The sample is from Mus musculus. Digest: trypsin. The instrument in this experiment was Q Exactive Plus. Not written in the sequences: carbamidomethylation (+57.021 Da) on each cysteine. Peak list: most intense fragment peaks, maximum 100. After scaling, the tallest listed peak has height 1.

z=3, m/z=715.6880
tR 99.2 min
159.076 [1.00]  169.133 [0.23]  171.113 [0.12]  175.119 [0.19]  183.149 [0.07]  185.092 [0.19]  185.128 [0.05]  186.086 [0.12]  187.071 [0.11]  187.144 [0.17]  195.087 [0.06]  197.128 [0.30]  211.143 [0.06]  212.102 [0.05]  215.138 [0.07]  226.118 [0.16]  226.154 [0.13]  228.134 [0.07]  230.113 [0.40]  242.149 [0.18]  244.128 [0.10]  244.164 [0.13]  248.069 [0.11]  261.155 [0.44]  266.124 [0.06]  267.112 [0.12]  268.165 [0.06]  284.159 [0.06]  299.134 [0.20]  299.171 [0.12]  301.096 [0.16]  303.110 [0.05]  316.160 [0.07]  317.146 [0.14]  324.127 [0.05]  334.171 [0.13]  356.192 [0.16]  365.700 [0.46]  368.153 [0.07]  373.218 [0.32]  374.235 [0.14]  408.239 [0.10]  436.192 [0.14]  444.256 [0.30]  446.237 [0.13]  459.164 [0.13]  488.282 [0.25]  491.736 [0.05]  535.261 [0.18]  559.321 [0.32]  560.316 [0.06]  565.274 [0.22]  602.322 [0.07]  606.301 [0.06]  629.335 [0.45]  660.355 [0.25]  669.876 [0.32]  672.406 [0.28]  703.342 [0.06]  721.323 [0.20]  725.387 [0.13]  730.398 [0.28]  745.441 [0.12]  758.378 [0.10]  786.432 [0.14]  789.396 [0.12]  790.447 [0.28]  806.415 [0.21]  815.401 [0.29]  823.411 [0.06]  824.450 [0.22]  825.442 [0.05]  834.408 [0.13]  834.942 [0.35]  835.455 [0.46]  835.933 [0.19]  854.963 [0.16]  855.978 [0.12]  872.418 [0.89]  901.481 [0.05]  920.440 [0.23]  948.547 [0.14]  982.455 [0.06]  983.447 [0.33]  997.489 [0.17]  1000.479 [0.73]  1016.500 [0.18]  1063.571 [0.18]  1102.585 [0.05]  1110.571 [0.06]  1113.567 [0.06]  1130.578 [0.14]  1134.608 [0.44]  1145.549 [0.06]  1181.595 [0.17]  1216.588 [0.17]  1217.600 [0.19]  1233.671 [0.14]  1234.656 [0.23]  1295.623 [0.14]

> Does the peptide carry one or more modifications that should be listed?
No modification to report.

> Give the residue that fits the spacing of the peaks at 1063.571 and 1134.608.
That is a gap of 71.037, so it matches alanine (A) (residue mass 71.037).

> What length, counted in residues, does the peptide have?
It has 21 residues.

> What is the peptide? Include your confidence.
TGASCPSGGHVADIYLANINK
Posterior probability: 99%
Close rivals: none found

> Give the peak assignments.
261.155 = y2; 374.235 = y3; 488.282 = y4; 559.321 = y5; 672.406 = y6; 835.455 = y7; 948.547 = y8; 1063.571 = y9; 1134.608 = y10; 1233.671 = y11; 834.942 = y16^2; 159.076 = b2; 230.113 = b3; 317.146 = b4; 244.128 = y2-NH3; 212.102 = b3-H2O; 299.134 = b4-H2O; 459.164 = b5-H2O; 436.192 = int. PSGGH; 535.261 = int. PSGGHV
Likely interfering peptide: VAAGHELQPLAIVDQRPSSR (3+, m/z 715.39): 171.113 = b2; 175.119 = y1; 242.149 = b3; 299.171 = b4; 446.237 = y4; 565.274 = b6; 730.398 = y6; 806.415 = b8